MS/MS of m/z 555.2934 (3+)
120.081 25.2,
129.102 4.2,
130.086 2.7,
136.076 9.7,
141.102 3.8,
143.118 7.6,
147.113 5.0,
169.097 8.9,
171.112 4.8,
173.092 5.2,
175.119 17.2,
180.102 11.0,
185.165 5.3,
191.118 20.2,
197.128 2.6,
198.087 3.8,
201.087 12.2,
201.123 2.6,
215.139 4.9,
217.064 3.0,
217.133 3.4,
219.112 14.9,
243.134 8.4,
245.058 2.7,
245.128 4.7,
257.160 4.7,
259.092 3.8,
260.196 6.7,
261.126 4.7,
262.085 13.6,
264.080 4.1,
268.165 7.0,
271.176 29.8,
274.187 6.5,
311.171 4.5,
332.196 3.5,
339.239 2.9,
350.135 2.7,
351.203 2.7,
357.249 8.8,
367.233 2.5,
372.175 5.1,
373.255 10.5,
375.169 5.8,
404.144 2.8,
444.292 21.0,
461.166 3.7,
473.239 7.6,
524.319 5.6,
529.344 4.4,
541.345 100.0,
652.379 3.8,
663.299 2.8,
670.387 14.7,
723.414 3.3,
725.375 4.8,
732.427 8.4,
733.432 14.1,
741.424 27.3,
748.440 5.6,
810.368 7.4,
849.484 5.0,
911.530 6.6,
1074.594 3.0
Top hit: AFLEEYGIAEPAVVR (99%)
Calculated monoisotopic mass: 1662.8617 Da
Error: -2.0 ppm
Cleavages seen: 12 of 14
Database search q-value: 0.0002
From protein: GTP-dependent nucleic acid-binding protein EngD (COPRO5265_1291, B5Y9Z6)
Taxon: Coprothermobacter proteolyticus
Precursor neutral mass: 1662.858 Da
Order not shown by the fragments: A1-F2
Fragment matches: 541.345 (y5), 271.176 (y5^2), 741.424 (y7), 120.081 (imm F), 444.292 (y4), 191.118 (a2), 175.119 (y1), 219.112 (b2), 670.387 (y6), 201.087 (int. AE), 373.255 (y3), 136.076 (imm Y), 169.097 (int. PA), 243.134 (int. LE), 143.118 (int. GI-28), 810.368 (b7), 268.165 (int. PAV), 911.530 (y9), 274.187 (y2), 524.319 (y5-17), 173.092 (int. AE-28), 372.175 (int. LEE), 215.139 (int. LE-28), 171.112 (int. GI), 257.160 (y2-17), 259.092 (int. EE), 141.102 (int. PA-28), 652.379 (y6-18), 332.196 (b3), 723.414 (y7-18), 1074.594 (y10), 350.135 (int. EYG), 367.233 (int. PAVV)

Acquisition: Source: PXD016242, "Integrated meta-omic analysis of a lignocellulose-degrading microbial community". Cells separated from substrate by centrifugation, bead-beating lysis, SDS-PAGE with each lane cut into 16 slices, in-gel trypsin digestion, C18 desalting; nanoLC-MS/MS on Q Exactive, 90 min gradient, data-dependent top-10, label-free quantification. Conditions of this sample: organism: SEM1b microbial consortium (Ruminiclostridium thermocellum, Coprothermobacter proteolyticus, Methanothermobacter thermautotrophicus and others); material: cells from culture; medium: spruce cellulose medium; time: 18 h. Protease used: trypsin. Setup: Q Exactive, HCD.